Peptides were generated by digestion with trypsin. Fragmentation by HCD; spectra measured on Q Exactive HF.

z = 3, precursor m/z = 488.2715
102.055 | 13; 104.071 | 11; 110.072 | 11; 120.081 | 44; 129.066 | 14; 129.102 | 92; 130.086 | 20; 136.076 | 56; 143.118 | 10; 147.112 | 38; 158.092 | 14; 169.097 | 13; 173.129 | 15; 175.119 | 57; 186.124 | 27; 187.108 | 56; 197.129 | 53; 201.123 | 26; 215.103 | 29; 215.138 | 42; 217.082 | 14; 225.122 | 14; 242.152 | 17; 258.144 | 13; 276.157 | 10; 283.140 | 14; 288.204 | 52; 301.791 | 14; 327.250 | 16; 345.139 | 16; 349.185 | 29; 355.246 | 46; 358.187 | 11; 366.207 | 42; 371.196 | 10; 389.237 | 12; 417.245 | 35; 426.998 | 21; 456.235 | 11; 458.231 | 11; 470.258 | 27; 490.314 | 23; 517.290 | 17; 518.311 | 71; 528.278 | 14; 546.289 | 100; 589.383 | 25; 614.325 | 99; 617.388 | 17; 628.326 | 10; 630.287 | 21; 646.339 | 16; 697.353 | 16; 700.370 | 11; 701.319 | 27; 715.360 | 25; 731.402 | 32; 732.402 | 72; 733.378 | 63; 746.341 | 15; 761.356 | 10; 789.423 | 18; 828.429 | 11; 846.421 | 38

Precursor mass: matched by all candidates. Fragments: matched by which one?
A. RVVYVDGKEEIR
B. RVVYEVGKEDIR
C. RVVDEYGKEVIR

A, i.e. RVVYVDGKEEIR. Ion types: b and y; matched: 11 for A, 4 for B and 3 for C.

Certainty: 99%
Labelled peaks:
- y1, 175.12
- y2, 288.20
- y3, 417.25
- y4, 546.29
- y6, 731.40
- y6^2, 366.21
- y7, 846.42
- b3, 355.25
- b4, 518.31
- b6, 732.40
- b7, 789.42
- y1-NH3, 158.09
- y4-H2O, 528.28
- y7-H2O, 828.43
- b2-NH3^2, 120.08
- b6-NH3^2, 358.19
- a3, 327.25
- a4, 490.31
- internal-GK, 186.12
- internal-VD-CO, 187.11
- internal-VD, 215.10
- internal-KE, 258.14
- immonium E, 102.06
- immonium Y, 136.08